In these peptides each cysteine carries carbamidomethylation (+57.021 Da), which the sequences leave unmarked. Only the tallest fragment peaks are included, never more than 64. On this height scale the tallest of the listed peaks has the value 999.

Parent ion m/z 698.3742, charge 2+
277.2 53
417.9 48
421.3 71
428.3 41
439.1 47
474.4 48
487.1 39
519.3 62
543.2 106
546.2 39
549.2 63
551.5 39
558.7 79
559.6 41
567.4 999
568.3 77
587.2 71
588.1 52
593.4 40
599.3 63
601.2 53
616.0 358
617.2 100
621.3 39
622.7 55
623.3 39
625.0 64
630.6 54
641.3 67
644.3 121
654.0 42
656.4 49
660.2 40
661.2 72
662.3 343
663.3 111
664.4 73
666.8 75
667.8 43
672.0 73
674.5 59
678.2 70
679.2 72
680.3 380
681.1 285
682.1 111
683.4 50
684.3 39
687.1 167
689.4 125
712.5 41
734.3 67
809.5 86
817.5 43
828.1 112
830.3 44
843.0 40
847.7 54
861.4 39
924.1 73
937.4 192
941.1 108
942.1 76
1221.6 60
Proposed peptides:
1. FDPVQFLQFVR: 0.99
Chemical formula: C68H98N16O16
Mass error: -0.6 ppm
Bonds covered: 7 of 10
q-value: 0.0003
Precursor neutral mass: 1394.734 Da
Residues the ladder does not order: F1-D2, P3-V4, F9-V10
Fragment ions:
421.3  y3
549.2  y4
567.4  y9(2+)
587.2  b5
616.0  y10-H2O(2+)
644.3  y5-H2O
662.3  y5
663.3  y5 M+1
689.4  prec-H2O(2+)
734.3  b6
809.5  y6
830.3  b7-NH3
937.4  y7
1221.6  b10

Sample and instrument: The peptides come from proteins digested with trypsin. Acquired with CID fragmentation. Expect fragment mass errors of up to 0.5 m/z.